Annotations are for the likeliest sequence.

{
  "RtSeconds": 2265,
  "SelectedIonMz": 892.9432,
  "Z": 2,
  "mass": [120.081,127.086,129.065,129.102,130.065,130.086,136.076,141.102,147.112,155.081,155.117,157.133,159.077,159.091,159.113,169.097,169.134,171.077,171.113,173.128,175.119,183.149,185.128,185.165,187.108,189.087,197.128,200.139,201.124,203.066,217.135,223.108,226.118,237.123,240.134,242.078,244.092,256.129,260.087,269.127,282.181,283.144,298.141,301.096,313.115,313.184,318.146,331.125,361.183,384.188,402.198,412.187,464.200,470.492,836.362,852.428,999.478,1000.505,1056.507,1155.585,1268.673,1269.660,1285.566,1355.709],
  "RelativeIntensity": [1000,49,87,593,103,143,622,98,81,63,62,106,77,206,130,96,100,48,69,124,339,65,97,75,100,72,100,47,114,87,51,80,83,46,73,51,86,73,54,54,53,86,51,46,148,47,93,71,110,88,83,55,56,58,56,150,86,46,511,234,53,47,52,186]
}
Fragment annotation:
y1	175.119
y3	361.183
y8	852.428
y9	999.478
y10	1056.507
y11	1155.585
y12	1268.673
y13	1355.709
b2	129.065
b3	244.092
b4	331.125
b4-H2O	313.115
b5-H2O	412.187
int(GDS-H2O)	242.078
int(GDS)	260.087
F immonium	120.081
Call: AGDSVSLVGFGTFSVGER (very strong)
PTMs: none | Precursor error: -1.2 ppm | Bonds covered: 11 of 17 | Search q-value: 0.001 | Observed mass: 1783.872 Da | Residues whose order the peaks leave open: A1-G2, G11-V15, G16-E17

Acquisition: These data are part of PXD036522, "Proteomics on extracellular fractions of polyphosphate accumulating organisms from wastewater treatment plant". Freeze-dried biomass EPS extracted in 0.1 M NaOH at 80 °C, dialysed; bead beating in B-PER/TEAB, acetone precipitation, DTT/IAA, trypsin, Oasis HLB cleanup; label-free DDA shotgun proteomics on EASY nLC 1200 with Q Exactive Plus. Conditions of this sample: organism: polyphosphate accumulating organism enrichment (Ca. Accumulibacter, Dechloromonas); material: extracellular polymeric substances of enrichment biomass; treatment: 13C-acetate labelling; medium: mineral medium with acetate and yeast extract; setting: anaerobic-aerobic sequencing batch reactor, end of aerobic phase; extract: alkaline EPS extraction (0.1 M NaOH, 80 °C). The protease here was trypsin. The peptide ions were fragmented by HCD.